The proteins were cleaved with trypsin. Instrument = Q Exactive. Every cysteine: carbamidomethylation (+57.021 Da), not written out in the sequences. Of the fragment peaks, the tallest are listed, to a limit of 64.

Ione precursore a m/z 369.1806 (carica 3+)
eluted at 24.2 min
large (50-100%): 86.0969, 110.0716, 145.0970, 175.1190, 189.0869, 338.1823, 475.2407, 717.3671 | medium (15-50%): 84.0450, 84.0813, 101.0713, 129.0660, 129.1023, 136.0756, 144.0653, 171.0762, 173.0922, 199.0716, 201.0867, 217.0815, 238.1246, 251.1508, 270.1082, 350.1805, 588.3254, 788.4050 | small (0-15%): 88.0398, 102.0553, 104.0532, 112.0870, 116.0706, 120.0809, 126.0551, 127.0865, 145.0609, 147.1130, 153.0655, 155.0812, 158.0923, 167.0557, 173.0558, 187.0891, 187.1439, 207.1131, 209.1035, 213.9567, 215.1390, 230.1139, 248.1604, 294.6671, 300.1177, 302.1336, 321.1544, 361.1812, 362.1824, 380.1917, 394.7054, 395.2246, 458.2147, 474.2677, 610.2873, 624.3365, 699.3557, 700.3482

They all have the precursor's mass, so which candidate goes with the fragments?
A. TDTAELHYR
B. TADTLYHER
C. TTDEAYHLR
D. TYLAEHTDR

A
Compare the matched b and y ions: 10 for A, 3 for B, 5 for C and 1 for D.

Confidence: confident
Fragment assignments:
84.0450	Imm-E-H2O
86.0969	Imm-L/I
88.0398	Imm-D
102.0553	Imm-E
110.0716	Imm-H
112.0870	Imm-R-NH3
136.0756	Imm-Y
145.0970	int TA-CO
155.0812	int TA-H2O
158.0923	y(1)-NH3
173.0922	int TA
175.1190	y(1)
189.0869	a(2)
199.0716	b(2)-H2O
201.0867	int AE
217.0815	b(2)
238.1246	y(3)(2+)
251.1508	int LH
294.6671	y(4)(2+)
300.1177	b(3)-H2O
302.1336	int TAE
321.1544	y(2)-NH3
338.1823	y(2)
350.1805	y(5)-H2O(2+)
362.1824	int ELH-H2O
380.1917	int ELH
394.7054	y(6)(2+)
458.2147	y(3)-NH3
475.2407	y(3)
588.3254	y(4)
699.3557	y(5)-H2O
700.3482	y(5)-NH3
717.3671	y(5)
788.4050	y(6)